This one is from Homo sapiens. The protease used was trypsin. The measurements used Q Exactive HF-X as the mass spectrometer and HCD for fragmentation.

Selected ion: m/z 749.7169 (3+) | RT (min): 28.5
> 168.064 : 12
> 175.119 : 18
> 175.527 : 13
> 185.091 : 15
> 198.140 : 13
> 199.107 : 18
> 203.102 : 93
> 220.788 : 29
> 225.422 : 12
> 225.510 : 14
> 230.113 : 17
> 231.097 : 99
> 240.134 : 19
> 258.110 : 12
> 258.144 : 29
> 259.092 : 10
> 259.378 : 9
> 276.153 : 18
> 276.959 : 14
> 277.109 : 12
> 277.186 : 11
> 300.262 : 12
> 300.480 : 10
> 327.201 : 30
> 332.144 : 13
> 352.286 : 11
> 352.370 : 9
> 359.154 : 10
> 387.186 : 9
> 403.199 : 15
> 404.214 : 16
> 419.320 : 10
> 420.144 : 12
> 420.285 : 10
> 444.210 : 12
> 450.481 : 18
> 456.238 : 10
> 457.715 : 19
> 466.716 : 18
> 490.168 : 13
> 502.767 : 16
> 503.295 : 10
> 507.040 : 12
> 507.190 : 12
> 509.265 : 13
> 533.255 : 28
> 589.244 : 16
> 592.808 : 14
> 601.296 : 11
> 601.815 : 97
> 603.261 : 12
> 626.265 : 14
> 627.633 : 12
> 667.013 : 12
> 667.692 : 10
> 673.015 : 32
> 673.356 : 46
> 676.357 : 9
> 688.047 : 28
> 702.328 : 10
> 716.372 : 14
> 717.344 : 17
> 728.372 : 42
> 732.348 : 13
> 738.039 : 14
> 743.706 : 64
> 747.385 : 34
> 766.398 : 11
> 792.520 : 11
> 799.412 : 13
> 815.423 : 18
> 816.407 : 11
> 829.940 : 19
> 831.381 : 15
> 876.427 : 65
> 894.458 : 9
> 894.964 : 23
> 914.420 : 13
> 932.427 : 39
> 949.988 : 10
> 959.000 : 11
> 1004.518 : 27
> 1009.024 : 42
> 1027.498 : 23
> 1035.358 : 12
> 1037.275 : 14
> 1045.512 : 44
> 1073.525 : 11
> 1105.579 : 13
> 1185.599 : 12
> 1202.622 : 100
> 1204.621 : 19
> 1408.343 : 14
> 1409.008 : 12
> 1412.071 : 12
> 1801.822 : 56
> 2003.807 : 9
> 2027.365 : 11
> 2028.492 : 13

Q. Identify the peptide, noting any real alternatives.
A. TETQEKNTLPTKETIEQEK 0.99

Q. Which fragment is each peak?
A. 199.107 = internal PT, 203.102 = a2, 230.113 = internal TQ, 231.097 = b2, 258.144 = y2-H2O, 276.153 = y2, 327.201 = internal PTK, 332.144 = b3, 359.154 = internal ETQ, 387.186 = y3-NH3, 404.214 = y3, 457.715 = b8-H2O^2, 466.716 = b8^2, 502.767 = y8^2, 533.255 = y4, 589.244 = b5, 592.808 = y10-H2O^2, 601.815 = y10^2, 673.015 = y17^3, 717.344 = b6, 743.706 = p-H2O^3, 747.385 = y6, 829.940 = y14^2, 831.381 = b7, 876.427 = y7, 914.420 = b8-H2O, 932.427 = b8, 949.988 = y16-NH3^2, 1004.518 = y8, 1009.024 = y17^2, 1027.498 = b9-H2O, 1045.512 = b9, 1105.579 = y9, 1185.599 = y10-NH3, 1202.622 = y10